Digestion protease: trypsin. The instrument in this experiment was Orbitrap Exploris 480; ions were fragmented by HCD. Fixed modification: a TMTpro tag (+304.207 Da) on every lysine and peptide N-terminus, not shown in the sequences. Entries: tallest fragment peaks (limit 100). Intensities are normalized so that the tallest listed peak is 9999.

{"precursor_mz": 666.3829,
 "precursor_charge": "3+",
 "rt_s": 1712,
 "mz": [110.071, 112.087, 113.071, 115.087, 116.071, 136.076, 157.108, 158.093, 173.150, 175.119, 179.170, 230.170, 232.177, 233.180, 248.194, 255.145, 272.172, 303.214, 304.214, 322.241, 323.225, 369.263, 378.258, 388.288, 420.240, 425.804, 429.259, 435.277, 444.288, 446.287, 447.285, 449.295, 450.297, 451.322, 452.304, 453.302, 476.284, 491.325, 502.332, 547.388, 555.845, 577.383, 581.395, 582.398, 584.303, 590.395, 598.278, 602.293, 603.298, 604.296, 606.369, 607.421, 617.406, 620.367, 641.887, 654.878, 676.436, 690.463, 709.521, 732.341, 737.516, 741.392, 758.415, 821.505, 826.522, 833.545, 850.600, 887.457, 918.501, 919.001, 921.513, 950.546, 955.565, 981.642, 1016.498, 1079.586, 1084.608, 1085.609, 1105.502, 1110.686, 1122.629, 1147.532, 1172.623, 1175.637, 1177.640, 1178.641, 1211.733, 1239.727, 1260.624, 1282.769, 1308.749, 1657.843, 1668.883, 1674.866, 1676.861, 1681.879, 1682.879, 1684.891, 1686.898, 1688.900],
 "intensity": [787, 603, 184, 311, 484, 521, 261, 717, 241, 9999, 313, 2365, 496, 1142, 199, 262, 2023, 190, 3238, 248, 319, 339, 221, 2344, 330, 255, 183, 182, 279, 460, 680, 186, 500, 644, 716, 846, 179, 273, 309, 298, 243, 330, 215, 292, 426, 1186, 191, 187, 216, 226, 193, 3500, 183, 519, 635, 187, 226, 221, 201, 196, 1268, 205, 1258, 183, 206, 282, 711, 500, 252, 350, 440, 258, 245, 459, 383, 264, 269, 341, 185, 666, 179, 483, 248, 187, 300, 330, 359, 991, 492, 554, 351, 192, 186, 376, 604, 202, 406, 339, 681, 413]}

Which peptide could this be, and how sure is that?
KLMEEC(+47.98)KR
Confidence in the match: fairly high, 90%
Competing matches: none close

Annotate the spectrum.
112.087 immonium R-NH3 | 157.108 y1-H2O | 158.093 y1-NH3 | 175.119 y1 | 304.214 y2^2 | 369.263 b1^2 | 425.804 b2^2 | 491.325 b3^2 | 555.845 b4^2 | 584.303 C(+47.98)K internal | 590.395 y2-NH3 | 607.421 y2 | 620.367 b5^2 | 709.521 a1 | 737.516 b1 | 741.392 y3-NH3 | 758.415 y3 | 850.600 b2 | 887.457 y4 | 981.642 b3 | 1016.498 y5 | 1110.686 b4 | 1147.532 y6 | 1211.733 a5 | 1239.727 b5 | 1260.624 y7

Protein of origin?
Vesicle-associated membrane protein-associated protein A (VAPA, Q9P0L0), residues 174 to 181.